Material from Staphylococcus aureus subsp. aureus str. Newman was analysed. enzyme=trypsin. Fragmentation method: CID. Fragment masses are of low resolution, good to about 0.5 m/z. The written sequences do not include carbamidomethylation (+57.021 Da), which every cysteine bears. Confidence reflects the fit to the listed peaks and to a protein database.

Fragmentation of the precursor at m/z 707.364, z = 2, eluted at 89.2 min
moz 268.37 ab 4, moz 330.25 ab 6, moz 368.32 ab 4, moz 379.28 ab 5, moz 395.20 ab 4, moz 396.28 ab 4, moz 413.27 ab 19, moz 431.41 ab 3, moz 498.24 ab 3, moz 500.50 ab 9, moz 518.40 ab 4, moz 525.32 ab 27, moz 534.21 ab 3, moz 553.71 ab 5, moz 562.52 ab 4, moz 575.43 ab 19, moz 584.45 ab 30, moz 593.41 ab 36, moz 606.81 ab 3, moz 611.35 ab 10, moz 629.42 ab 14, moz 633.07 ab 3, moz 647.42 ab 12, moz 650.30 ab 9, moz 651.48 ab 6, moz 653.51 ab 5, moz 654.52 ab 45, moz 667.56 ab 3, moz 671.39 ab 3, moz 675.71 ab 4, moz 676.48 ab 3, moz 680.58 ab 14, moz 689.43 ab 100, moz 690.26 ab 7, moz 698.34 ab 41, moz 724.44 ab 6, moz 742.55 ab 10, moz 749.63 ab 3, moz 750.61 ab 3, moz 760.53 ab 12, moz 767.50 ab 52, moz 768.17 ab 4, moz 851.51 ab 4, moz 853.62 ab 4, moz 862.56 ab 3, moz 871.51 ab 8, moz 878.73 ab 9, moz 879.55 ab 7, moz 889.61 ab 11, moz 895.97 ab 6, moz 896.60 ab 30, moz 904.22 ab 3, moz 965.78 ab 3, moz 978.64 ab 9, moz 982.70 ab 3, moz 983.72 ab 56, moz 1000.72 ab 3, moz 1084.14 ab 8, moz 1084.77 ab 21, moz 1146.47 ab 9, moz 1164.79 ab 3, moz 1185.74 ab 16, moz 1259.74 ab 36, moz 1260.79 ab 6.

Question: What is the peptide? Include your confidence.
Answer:
- DLTTSEIEEQIK[Label:13C(6)15N(2)] [99%]

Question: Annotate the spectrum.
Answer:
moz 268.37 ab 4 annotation y2, moz 330.25 ab 6 annotation b3, moz 368.32 ab 4 annotation unassigned, moz 379.28 ab 5 annotation y3-NH3, moz 395.20 ab 4 annotation unassigned, moz 396.28 ab 4 annotation unassigned, moz 413.27 ab 19 annotation b4-H2O, moz 431.41 ab 3 annotation b4, moz 498.24 ab 3 annotation unassigned, moz 500.50 ab 9 annotation b5-H2O, moz 518.40 ab 4 annotation b5, moz 525.32 ab 27 annotation y4, moz 534.21 ab 3 annotation unassigned, moz 553.71 ab 5 annotation unassigned, moz 562.52 ab 4 annotation unassigned, moz 575.43 ab 19 annotation unassigned, moz 584.45 ab 30 annotation y10-H2O++, moz 593.41 ab 36 annotation y10++, moz 606.81 ab 3 annotation unassigned, moz 611.35 ab 10 annotation unassigned, moz 629.42 ab 14 annotation b6-H2O, moz 633.07 ab 3 annotation unassigned, moz 647.42 ab 12 annotation b6, moz 650.30 ab 9 annotation y11++, moz 651.48 ab 6 annotation unassigned, moz 653.51 ab 5 annotation unassigned, moz 654.52 ab 45 annotation y5, moz 667.56 ab 3 annotation unassigned, moz 671.39 ab 3 annotation unassigned, moz 675.71 ab 4 annotation unassigned, moz 676.48 ab 3 annotation unassigned, moz 680.58 ab 14 annotation unassigned, moz 689.43 ab 100 annotation unassigned, moz 690.26 ab 7 annotation unassigned, moz 698.34 ab 41 annotation parent-H2O++, moz 724.44 ab 6 annotation unassigned, moz 742.55 ab 10 annotation b7-H2O, moz 749.63 ab 3 annotation y6-H2O, moz 750.61 ab 3 annotation unassigned, moz 760.53 ab 12 annotation b7, moz 767.50 ab 52 annotation y6, moz 768.17 ab 4 annotation unassigned, moz 851.51 ab 4 annotation unassigned, moz 853.62 ab 4 annotation unassigned, moz 862.56 ab 3 annotation unassigned, moz 871.51 ab 8 annotation b8-H2O, moz 878.73 ab 9 annotation unassigned, moz 879.55 ab 7 annotation unassigned, moz 889.61 ab 11 annotation b8, moz 895.97 ab 6 annotation unassigned, moz 896.60 ab 30 annotation y7, moz 904.22 ab 3 annotation unassigned, moz 965.78 ab 3 annotation unassigned, moz 978.64 ab 9 annotation unassigned, moz 982.70 ab 3 annotation unassigned, moz 983.72 ab 56 annotation y8, moz 1000.72 ab 3 annotation unassigned, moz 1084.14 ab 8 annotation unassigned, moz 1084.77 ab 21 annotation y9, moz 1146.47 ab 9 annotation unassigned, moz 1164.79 ab 3 annotation unassigned, moz 1185.74 ab 16 annotation y10, moz 1259.74 ab 36 annotation b11, moz 1260.79 ab 6 annotation b11 iso1.